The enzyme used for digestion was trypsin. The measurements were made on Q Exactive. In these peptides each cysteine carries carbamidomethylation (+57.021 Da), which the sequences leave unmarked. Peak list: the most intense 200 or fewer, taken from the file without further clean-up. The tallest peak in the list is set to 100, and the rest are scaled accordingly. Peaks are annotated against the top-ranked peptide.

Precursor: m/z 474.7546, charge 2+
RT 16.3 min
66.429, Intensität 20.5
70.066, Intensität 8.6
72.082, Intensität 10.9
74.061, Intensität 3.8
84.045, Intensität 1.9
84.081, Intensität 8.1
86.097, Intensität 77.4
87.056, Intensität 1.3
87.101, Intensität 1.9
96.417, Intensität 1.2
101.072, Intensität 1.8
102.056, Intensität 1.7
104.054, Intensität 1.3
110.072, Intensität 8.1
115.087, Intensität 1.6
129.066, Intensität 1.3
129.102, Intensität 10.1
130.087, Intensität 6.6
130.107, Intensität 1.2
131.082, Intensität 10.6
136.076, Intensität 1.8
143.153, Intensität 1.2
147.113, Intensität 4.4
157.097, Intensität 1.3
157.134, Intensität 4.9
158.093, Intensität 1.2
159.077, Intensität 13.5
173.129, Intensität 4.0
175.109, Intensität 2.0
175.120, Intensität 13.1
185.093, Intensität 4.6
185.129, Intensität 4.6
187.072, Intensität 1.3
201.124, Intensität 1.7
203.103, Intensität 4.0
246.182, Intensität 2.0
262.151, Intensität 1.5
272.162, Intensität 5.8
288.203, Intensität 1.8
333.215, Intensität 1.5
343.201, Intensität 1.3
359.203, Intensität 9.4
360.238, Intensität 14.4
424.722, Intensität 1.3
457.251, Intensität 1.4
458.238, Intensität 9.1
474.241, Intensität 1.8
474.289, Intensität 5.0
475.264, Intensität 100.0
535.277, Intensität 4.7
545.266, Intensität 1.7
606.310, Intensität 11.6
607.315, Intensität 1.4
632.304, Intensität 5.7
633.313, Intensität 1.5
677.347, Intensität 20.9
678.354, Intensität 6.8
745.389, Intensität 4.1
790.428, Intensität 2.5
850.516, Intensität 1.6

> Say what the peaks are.
72.082 imm. V
84.081 imm. K-NH3
86.097 imm. L/I
87.101 imm. L/I isotope
129.102 y1-H2O+
130.087 y1-NH3+
130.107 y1-H2O+ isotope
131.082 a2+
147.113 y1+
157.134 int AI-CO
159.077 b2+
185.129 int AI
246.182 y2+
272.162 b3+
333.215 y3+
343.201 b4+
535.277 y5+
606.310 y6+
607.315 y6+ isotope
677.347 y7+
678.354 y7+ isotope
790.428 y8+

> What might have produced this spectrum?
{"SAIAASDSVK": 0.99}